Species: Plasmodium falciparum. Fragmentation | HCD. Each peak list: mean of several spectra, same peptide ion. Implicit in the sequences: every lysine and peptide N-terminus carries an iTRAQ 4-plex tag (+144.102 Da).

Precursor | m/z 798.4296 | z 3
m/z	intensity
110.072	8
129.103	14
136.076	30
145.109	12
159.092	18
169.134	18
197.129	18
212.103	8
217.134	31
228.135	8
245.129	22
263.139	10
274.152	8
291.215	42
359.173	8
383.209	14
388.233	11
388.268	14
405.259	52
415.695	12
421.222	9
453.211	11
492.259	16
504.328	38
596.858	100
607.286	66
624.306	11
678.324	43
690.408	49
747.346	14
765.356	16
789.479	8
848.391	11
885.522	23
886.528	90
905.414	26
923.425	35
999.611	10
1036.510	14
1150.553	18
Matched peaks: cleaved tag = 145.109, imm. W = 159.092, int. PV-CO = 169.134, int. PV = 197.129, int. NP = 212.103, int. PF-CO = 217.134, int. IN = 228.135, int. PF = 245.129, b1 = 274.152, y1 = 291.215, int. NPF = 359.173, int. PVW = 383.209, y2-NH3 = 388.233, y2 = 405.259, b2 = 421.222, b3 = 492.259, y3 = 504.328, b4 = 607.286, b5 = 678.324, y4 = 690.408, b6-H2O = 747.346, b6 = 765.356, y5 = 789.479, b7-H2O = 848.391, y6 = 886.528, b8-H2O = 905.414, b8 = 923.425, y7 = 999.611, b9 = 1036.510, b10 = 1150.553
Call: EFADASTGINPFLPVWVNK (prob. 99%)
Chemical formula: C107[13C]6H169N25[15N]2O30
Theoretical neutral mass: 2392.2671 Da
Explained intensity: 76%